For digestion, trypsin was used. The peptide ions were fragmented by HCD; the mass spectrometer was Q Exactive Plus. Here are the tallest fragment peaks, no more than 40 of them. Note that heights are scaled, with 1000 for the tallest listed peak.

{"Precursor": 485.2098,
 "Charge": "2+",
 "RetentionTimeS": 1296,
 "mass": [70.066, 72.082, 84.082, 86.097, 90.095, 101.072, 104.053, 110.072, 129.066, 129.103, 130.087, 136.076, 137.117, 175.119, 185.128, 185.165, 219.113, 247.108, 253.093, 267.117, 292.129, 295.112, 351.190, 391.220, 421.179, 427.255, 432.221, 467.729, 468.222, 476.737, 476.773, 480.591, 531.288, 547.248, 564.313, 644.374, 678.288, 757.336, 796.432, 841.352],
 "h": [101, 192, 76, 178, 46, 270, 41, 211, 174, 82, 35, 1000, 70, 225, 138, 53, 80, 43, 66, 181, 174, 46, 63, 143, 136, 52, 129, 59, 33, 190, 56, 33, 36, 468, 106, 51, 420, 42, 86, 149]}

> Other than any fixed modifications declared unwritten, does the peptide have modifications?
No, there is none to report.

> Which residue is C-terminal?
Arginine, symbol R.

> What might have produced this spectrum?
GAYMDQER
Estimated confidence: high, 98%
Runners-up: none

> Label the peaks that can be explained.
101.072 (a2), 104.053 (imm(M)), 129.066 (b2), 136.076 (imm(Y)), 175.119 (y1), 267.117 (int(YM-CO)), 292.129 (b3), 295.112 (int(YM)), 421.179 (y6++), 432.221 (y3), 547.248 (y4), 678.288 (y5), 841.352 (y6)

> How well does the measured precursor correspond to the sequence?
The m/z calculates to 485.2084, so the error is +3.0 ppm.